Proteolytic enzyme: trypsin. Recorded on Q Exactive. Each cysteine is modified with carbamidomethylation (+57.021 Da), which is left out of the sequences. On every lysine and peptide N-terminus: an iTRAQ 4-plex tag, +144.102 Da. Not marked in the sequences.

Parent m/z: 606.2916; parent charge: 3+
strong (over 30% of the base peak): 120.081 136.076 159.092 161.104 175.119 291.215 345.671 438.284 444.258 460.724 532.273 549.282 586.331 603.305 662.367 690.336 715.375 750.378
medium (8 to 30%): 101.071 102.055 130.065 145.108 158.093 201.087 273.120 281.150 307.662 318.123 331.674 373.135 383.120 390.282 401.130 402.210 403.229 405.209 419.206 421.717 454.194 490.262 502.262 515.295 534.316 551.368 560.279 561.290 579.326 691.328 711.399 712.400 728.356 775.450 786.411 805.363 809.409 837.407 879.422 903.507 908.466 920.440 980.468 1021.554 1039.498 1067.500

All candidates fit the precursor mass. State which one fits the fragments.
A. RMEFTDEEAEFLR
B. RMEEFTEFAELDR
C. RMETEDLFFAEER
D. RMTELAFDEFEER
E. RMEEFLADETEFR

Pick B, RMEEFTEFAELDR. Ion types: b and y; matched: 5 for A, 14 for B, 4 for C, 2 for D and 8 for E.

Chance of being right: 0.99
Peaks accounted for: 102.055 is imm E; 120.081 is imm F; 145.108 is tag ion; 158.093 is y1-NH3; 175.119 is y1; 273.120 is y2-NH3; 281.150 is b3 2+; 345.671 is b4 2+; 403.229 is y3; 419.206 is b5 2+; 460.724 is b6-H2O 2+; 532.273 is y4; 561.290 is b3; 603.305 is y5; 690.336 is b4; 750.378 is y6; 809.409 is a5; 837.407 is b5; 879.422 is y7; 920.440 is b6-H2O; 980.468 is y8; 1039.498 is a7; 1067.500 is b7